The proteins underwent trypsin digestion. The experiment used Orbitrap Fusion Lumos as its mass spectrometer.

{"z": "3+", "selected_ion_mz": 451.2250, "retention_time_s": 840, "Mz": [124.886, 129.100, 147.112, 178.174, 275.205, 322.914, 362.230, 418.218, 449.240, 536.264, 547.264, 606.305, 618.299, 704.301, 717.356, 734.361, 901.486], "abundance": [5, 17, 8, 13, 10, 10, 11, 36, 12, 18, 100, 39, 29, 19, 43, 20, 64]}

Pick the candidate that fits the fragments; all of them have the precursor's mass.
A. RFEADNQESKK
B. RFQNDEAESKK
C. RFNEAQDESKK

C - RFNEAQDESKK. Matching the b and y ions to the spectrum gives 2 for A, 2 for B and 7 for C.

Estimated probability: 99%
Fragment matches: 147.112 y1; 275.205 y2; 606.305 y5; 734.361 y6; 418.218 b3; 547.264 b4; 618.299 b5